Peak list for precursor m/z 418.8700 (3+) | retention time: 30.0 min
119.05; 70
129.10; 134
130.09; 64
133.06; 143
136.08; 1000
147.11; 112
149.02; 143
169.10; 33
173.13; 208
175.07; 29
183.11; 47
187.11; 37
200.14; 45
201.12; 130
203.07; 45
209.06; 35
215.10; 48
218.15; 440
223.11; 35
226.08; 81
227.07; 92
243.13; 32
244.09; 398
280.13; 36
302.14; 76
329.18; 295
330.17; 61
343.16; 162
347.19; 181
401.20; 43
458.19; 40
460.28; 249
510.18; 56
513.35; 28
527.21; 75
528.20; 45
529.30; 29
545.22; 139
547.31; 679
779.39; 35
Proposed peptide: DQVDSYSLEAK
Probability: 90%
Monoisotopic mass: 1253.5776 Da
Precursor error: +8.4 ppm
Backbone bonds with an ion: 9 of 10
Stretches of unproven order: D1-Q2
Peak identities:
119.05; 70 ?
129.10; 134 y1-H2O
130.09; 64 y1-NH3
133.06; 143 ?
136.08; 1000 imm Y
147.11; 112 y1
149.02; 143 ?
169.10; 33 ?
173.13; 208 ?
175.07; 29 int(DS-CO)
183.11; 47 ?
187.11; 37 int(VD-CO)
200.14; 45 y2-H2O
201.12; 130 y2-NH3
203.07; 45 int(DS)
209.06; 35 ?
215.10; 48 int(VD)
218.15; 440 y2
223.11; 35 ?
226.08; 81 b2-H2O
227.07; 92 b2-NH3
243.13; 32 int(LE)
244.09; 398 b2
280.13; 36 ?
302.14; 76 int(VDS)
329.18; 295 y3-H2O
330.17; 61 y3-NH3
343.16; 162 b3
347.19; 181 y3
401.20; 43 int(SLEA)
458.19; 40 b4
460.28; 249 y4
510.18; 56 ?
513.35; 28 ?
527.21; 75 b5-H2O
528.20; 45 ?
529.30; 29 y5-H2O
545.22; 139 b5
547.31; 679 y5
779.39; 35 y7-H2O

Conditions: The origin of the sample is Homo sapiens. The proteins were cleaved with trypsin. The fragments were produced by HCD.